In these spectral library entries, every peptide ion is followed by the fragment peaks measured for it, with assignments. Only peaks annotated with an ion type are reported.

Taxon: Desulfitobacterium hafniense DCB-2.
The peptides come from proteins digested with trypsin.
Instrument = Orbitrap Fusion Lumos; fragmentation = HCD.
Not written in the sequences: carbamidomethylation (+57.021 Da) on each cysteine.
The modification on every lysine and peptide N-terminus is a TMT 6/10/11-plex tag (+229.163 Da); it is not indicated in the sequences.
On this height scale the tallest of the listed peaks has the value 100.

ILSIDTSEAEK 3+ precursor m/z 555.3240
543.373, 100 = b3+ | 576.359, 94 = y3+ | 771.485, 94 = b5+ | 505.321, 80 = y2+ | 376.278, 76 = y1+ | 456.341, 41 = b2+ | 230.171, 40 = intact tag | 656.458, 39 = b4+ | 343.256, 30 = b1+ | 525.363, 29 = b3-H2O+
705.402, 25 = y4+ | 941.555, 20 = b7-H2O+ | 199.072, 18 = int. DT-H2O | 171.077, 17 = int. TS-H2O | 217.083, 16 = int. DT | 487.311, 15 = y2-H2O+ | 102.055, 15 = immonium E | 854.523, 15 = b6-H2O+ | 872.533, 15 = b6+ | 638.447, 14 = b4-H2O+
315.261, 14 = a1+ | 792.434, 14 = y5+ | 189.088, 14 = int. TS | 687.391, 13 = y4-H2O+ | 628.463, 9 = a4+ | 173.093, 7 = int. EA-CO | 244.159, 6 = y2-H2O++ | 229.119, 6 = int. ID | 515.379, 6 = a3+ | 959.565, 6 = b7+
201.088, 4 = int. EA | 844.538, 4 = a6+ | 316.152, 4 = int. SID | 558.348, 4 = y3-H2O+ | 183.077, 4 = int. EA-H2O | 173.129, 4 = int. LS-CO | 428.346, 3 = a2+ | 201.124, 3 = int. LS | 893.482, 3 = y6+ | 1088.608, 3 = b8+
931.570, 2 = a7+ | 161.093, 2 = int. TS-CO | 774.423, 2 = y5-H2O+
Match confidence: almost certain

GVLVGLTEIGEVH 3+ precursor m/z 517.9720
499.346, 100 = b3+ | 655.436, 97 = b5+ | 156.077, 91 = y1+ | 386.262, 57 = b2+ | 598.415, 40 = b4+ | 255.146, 30 = y2+ | 441.211, 28 = y4+ | 110.072, 21 = immonium H | 358.267, 20 = a2+ | 554.295, 18 = y5+
768.520, 15 = b6+ | 231.098, 15 = int. TE | 471.351, 14 = a3+ | 230.171, 12 = intact tag | 203.103, 12 = int. TE-CO | 187.072, 12 = int. GE | 254.151, 11 = int. GLT-H2O | 287.193, 10 = b1+ | 300.157, 10 = int. EIG | 197.129, 9 = int. LT-H2O
143.119, 8 = int. GL-CO | 570.420, 8 = a4+ | 740.525, 7 = a6+ | 215.140, 7 = int. LT | 102.055, 7 = immonium E | 784.385, 6 = y7+ | 851.557, 6 = b7-H2O+ | 171.113, 6 = int. GL | 272.162, 6 = int. GLT | 213.088, 6 = int. TE-H2O
683.338, 5 = y6+ | 237.136, 5 = y2-H2O+ | 665.328, 5 = y6-H2O+ | 286.141, 4 = int. GEV | 998.611, 4 = b8+ | 384.190, 3 = y3+ | 869.568, 3 = b7+ | 366.179, 3 = y3-H2O+ | 401.205, 2 = int. GLTE | 371.230, 2 = int. VGLT
Match confidence: almost certain

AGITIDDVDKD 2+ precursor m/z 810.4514
230.171, 100 = intact tag | 491.305, 56 = y2+ | 915.502, 48 = b7+ | 358.230, 44 = b2+ | 572.363, 32 = b4+ | 471.315, 32 = b3+ | 443.320, 30 = a3+ | 800.474, 29 = b6+ | 301.208, 25 = b1+ | 1129.597, 23 = b9+
705.401, 23 = y4+ | 820.428, 21 = y5+ | 273.213, 20 = a1+ | 935.455, 16 = y6+ | 1149.588, 14 = y8+ | 606.332, 13 = y3+ | 1048.539, 10 = y7+ | 1319.692, 8 = y10+ | 685.447, 8 = b5+ | 554.352, 6 = b4-H2O+
657.452, 6 = a5+ | 330.235, 6 = a2+ | 1014.570, 6 = b8+ | 544.368, 5 = a4+ | 986.575, 4 = a8+ | 801.447, 3 = parent-H2O++ | 187.145, 3 = int. IT-CO | 667.436, 3 = b5-H2O+ | 802.416, 3 = y5-H2O+ | 473.294, 3 = y2-H2O+
687.390, 3 = y4-H2O+ | 743.933, 2 = b10++ | 272.161, 2 = int. GIT | 330.167, 2 = int. TID | 445.194, 2 = int. TIDD | 215.140, 2 = int. IT | 1131.577, 2 = y8-H2O+ | 1262.672, 2 = y9+
Match confidence: almost certain